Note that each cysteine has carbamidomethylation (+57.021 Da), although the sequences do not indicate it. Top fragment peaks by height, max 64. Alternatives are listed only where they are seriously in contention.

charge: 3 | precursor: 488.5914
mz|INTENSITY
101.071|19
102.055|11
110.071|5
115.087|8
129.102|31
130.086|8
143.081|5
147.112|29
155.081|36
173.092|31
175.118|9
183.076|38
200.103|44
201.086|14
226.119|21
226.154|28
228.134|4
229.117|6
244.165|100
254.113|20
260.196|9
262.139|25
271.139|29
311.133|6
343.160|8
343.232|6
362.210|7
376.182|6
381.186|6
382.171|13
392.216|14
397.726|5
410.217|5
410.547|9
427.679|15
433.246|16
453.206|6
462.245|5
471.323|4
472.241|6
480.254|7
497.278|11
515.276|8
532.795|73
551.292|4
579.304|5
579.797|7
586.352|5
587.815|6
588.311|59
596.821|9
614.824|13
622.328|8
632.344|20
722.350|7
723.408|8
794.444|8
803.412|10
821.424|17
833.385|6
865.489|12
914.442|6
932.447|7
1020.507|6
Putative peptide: EAAQAQAAHDKVPK (confident)
Modified residues: none
Calculated mass: 1462.7528 Da
Mass error: -0.3 ppm
Bonds covered: 12 of 13
Observed mass: 1462.752 Da
Residues the ladder does not order: E1-A2
Peak assignments:
y(2) 244.165
y(10)^2 532.795
y(11)-NH3^2 588.311
int AQ 200.103
b(2)-H2O 183.076
a(2) 173.092
y(1)-H2O 129.102
int AAQ 271.139
y(1) 147.112
y(2)-H2O 226.154
b(3)-H2O 254.113
y(12)^2 632.344
imm. Q 101.071
y(8)^2 433.246
b(2) 201.086
b(4)-H2O 382.171
y(8) 865.489
y(9)^2 497.278
a(1) 102.055
y(11)^2 596.821
int AA-CO 115.087
y(6) 723.408
y(1)-NH3 130.086
y(7) 794.444
y(6)^2 362.210
int HDKV 480.254
y(3) 343.232
y(11)-H2O^2 587.815
b(5)-H2O 453.206
int HDK 381.186
imm. H 110.071
int AA 143.081
y(5) 586.352
y(7)^2 397.726
y(4) 471.323

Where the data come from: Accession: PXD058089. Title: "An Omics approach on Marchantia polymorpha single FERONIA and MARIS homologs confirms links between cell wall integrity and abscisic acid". Sample origin: Marchantia polymorpha. Experimental condition: run type: fraction series; material: thallus with rhizoids; pooled conditions: Tak-1, Tak-2, Mpfer-1, Mpmri-1; extract: strong cation exchange fractionation; fraction: SCX fraction 7. Digest: trypsin. Data were collected with HCD fragmentation on Q Exactive Plus.